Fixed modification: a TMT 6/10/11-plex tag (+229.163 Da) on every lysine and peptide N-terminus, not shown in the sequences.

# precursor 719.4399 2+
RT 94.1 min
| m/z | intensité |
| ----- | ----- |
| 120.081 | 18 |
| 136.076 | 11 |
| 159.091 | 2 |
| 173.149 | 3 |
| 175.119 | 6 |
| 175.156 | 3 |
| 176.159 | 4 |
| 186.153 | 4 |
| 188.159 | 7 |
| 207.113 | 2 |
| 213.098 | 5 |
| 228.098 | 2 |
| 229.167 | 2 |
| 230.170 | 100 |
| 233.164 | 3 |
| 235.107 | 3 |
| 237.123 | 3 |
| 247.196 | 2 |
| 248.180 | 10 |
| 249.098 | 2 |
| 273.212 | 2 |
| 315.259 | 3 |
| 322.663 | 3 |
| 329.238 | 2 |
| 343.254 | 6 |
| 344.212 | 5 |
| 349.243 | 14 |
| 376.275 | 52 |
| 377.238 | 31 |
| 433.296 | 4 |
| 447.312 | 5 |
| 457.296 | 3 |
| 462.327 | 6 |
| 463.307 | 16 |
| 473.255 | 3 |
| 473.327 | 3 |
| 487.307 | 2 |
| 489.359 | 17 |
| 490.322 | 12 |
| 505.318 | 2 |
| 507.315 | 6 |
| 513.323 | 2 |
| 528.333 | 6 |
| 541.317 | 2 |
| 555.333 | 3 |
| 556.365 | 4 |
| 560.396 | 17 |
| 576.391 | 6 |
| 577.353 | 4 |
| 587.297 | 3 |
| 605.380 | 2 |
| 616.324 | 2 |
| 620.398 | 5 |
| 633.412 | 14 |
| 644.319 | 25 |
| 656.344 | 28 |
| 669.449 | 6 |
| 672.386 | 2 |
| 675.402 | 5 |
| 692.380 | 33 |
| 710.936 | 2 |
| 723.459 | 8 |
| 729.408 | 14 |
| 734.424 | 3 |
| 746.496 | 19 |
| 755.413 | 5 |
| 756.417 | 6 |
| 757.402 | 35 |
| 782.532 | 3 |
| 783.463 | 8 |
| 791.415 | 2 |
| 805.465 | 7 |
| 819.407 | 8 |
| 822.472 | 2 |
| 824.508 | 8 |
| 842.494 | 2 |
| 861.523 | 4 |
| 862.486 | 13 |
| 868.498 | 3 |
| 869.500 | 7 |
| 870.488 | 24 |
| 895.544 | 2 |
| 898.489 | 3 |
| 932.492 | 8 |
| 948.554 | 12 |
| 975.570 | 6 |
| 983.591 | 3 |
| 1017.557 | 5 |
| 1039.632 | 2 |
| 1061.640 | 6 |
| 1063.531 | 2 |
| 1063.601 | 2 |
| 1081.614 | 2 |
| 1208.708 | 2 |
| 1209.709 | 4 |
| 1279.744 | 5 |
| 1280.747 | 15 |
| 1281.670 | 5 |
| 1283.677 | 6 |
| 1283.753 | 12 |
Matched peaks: y1+ +K = 376.275 | y2+ +S = 463.307 | y3+ +I = 576.391 | y4+ +G = 633.412 | y5+ +L = 746.496 | y6+ +D = 861.523 | y7+ +S = 948.554 | y8+ +I = 1061.640 | b1+ +F = 377.238 | b2+ +I = 490.322 | b3+ +S = 577.353 | b4+ +D = 692.380 | b5+ +L = 805.465 | b6+ +G = 862.486 | b7+ +I = 975.570 | a1+ = 349.243 | a2+ = 462.327 | F immonium = 120.081 | tag ion = 230.170
Rank 1: FISDLGISK
Confidence in the match: high
Elemental formula: C61[13C]8H114N12[15N]2O18
Calculated monoisotopic mass: 1436.8645 Da
Intensity explained: 44%
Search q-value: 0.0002
Protein match: DNA-directed RNA polymerase III subunit RPC6 (Polr3F, Q9VD25)
Position in protein: 207-215
Taxon: Drosophila melanogaster

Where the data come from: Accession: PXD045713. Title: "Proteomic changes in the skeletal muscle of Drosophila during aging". Organism: Drosophila melanogaster. Conditions of this sample: run type: fraction series; strain: w1118; material: thorax (skeletal muscle), male; mixed conditions: age 1 week and 8 weeks; fraction: 8. Protein cleavage by trypsin. Fragmentation was carried out by HCD, with Orbitrap Fusion as the instrument.